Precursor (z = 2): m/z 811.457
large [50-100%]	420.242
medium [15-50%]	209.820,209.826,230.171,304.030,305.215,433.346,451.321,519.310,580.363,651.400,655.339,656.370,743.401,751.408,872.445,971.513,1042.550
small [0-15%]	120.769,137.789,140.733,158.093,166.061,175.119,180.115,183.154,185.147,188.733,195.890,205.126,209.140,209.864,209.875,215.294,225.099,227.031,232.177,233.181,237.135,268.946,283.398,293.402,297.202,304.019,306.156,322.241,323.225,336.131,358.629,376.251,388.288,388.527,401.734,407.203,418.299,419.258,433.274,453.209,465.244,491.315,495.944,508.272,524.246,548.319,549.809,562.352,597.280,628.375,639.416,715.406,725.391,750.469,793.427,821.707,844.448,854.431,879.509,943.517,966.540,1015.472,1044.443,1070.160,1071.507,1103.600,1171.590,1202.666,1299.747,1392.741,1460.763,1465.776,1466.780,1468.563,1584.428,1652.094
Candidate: [+304.2071]-DVHSEVAEK[+304.2071], 99%
Chemical formula: C58[13C]14H118N14[15N]4O23 | Cleavages seen: 8 of 8 | Source protein: Estradiol 17-beta-dehydrogenase 2 (Hsd17b2, Q62730) | Species: Rattus norvegicus | Precursor neutral mass: 1620.899 Da
Fragment assignments: 451.321 y1; 580.363 y2; 651.400 y3; 750.469 y4; 879.509 y5; 966.540 y6; 1103.600 y7; 1202.666 y8; 420.242 b1; 519.310 b2; 656.370 b3; 743.401 b4; 872.445 b5; 971.513 b6; 1042.550 b7; 1171.590 b8; 562.352 y2-H2O; 725.391 b4-H2O; 854.431 b5-H2O; 491.315 a2; 628.375 a3; 715.406 a4; 844.448 a5; 943.517 a6; 209.140 int(VH-CO); 225.099 int(HS); 237.135 int(VH); 453.209 int(VHSE); 305.215 whole tag

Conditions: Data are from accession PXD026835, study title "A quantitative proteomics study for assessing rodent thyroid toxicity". The biological material was derived from Rattus norvegicus. Experimental condition: strain: Wistar (RjHan:WI), male; material: liver; fraction: 1. Cleavage enzyme: trypsin. Precursors were fragmented using HCD; instrument: Q Exactive HF.